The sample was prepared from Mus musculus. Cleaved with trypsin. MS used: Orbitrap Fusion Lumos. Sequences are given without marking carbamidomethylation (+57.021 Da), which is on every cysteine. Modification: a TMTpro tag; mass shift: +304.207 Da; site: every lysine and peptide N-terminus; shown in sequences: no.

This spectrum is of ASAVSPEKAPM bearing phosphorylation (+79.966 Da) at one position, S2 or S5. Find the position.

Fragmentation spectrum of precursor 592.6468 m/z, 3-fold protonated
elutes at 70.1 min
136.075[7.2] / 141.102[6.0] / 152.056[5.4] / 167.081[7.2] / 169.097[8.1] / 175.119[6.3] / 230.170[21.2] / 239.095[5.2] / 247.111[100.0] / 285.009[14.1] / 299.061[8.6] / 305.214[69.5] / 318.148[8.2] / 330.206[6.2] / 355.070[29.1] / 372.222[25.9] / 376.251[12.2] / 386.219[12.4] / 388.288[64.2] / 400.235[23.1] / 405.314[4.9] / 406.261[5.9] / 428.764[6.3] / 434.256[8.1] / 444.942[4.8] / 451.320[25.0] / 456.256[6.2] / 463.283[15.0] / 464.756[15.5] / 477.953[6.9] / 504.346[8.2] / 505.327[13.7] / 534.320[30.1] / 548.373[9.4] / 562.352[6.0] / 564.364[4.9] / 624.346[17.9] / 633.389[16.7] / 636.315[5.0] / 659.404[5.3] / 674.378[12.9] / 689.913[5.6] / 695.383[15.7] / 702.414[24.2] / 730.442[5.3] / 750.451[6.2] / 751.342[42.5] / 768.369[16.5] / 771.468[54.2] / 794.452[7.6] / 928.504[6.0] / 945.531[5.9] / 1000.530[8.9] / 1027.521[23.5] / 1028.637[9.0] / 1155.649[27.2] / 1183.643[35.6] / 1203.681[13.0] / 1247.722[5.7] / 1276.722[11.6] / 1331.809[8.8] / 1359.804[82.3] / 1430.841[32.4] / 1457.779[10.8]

The modification is placed on S5, which gives ASAVS(+79.97)PEKAPM. Modification at S5 explains b2 at 463.283, b3 at 534.320 and b4 at 633.389; modification at S2 does not.

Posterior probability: 99%
What each peak is:
  247.111 y2 +PM
  318.148 y3 +A
  750.451 y4 +K
  376.251 b1 +A
  463.283 b2 +S
  534.320 b3 +A
  633.389 b4 +V
  702.414 b5-H3PO4
  928.504 b7-H3PO4
  305.214 whole tag